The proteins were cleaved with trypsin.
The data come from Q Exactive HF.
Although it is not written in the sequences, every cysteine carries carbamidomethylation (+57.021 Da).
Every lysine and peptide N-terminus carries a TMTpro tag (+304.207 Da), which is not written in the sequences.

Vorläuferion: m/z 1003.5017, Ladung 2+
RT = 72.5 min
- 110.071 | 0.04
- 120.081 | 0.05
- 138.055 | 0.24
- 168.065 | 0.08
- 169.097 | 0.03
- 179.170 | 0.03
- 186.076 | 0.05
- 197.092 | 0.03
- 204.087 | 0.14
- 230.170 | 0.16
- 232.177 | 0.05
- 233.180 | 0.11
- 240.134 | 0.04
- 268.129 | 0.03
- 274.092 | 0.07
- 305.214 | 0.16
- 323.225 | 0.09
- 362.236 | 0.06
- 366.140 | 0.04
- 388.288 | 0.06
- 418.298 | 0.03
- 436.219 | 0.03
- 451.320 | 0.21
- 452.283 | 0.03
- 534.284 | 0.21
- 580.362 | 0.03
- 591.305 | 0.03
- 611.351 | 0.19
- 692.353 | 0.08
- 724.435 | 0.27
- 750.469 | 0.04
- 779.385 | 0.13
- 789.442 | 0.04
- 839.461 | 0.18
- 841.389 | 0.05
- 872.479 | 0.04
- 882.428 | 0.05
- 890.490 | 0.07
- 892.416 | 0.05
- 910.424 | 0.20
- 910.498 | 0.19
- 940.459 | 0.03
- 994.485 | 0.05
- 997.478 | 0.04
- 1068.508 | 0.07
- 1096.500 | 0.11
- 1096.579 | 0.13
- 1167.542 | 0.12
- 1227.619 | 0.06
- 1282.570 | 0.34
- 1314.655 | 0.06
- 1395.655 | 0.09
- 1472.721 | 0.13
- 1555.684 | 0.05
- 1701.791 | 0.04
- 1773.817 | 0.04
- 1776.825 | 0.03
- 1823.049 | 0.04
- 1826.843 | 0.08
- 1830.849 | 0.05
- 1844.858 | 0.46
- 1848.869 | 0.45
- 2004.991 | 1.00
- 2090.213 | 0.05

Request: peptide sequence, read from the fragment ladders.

For the precursor at m/z 1003.5017 in charge state 2+, the neutral mass is 2004.989 Da.

y series, C-terminal end first, starting from the mass of water plus a proton (19.018):
y1 451.320: +432.302 = K(+304.21)
y2 611.351: +160.031 = C(+57.02)
y3 724.435: +113.084 = L/I
y4 839.461: +115.026 = D
y5 910.498: +71.037 = A
y6 1096.579: +186.081 = W
y7 1227.619: +131.040 = M
y8 1314.655: +87.036 = S
y10 1472.721: +158.066 = a gap that may be A + S, or G + T (this step gives no order)
From the end of the y ladder to the whole peptide (MH+): 533.28 = a gap that may be D + N, after taking off the terminal +304.21 (this step gives no order)

b-ion series, N-terminus onward, starting at 1.007 (a proton):
b1 362.236: +361.229 = G with the terminal +304.21
b3 534.284: +172.048 = a gap that may be D + G (this step gives no order)
b4 591.305: +57.021 = G
b5 692.353: +101.048 = T
b6 779.385: +87.032 = S
b7 910.424: +131.039 = M
b8 1096.500: +186.076 = W
b9 1167.542: +71.042 = A
b10 1282.570: +115.028 = D
b11 1395.655: +113.085 = L/I
b12 1555.684: +160.029 = C(+57.02)
From the final b ion to the full peptide (MH+, water subtracted): 432.30 = K(+304.21)

From these steps alone: G<gap 172.048>GTSMWADLCK. Leu and Ile weigh the same, so both are written L.

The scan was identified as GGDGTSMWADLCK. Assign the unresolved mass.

Gap 172.048 -> GD (172.048)
Its calculated mass is 2004.989 Da, and the precursor gives 2004.989.

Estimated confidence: near certain
Fragment annotation: 451.32 = y1 | 611.35 = y2 | 724.44 = y3 | 839.46 = y4 | 910.50 = y5 | 1096.58 = y6 | 1227.62 = y7 | 1314.66 = y8 | 1472.72 = y10 | 362.24 = b1 | 534.28 = b3 | 591.31 = b4 | 692.35 = b5 | 779.39 = b6 | 910.42 = b7 | 1096.50 = b8 | 1167.54 = b9 | 1282.57 = b10 | 1395.66 = b11 | 1555.68 = b12 | 892.42 = b7-H2O | 882.43 = a7 | 1068.51 = a8 | 305.21 = intact tag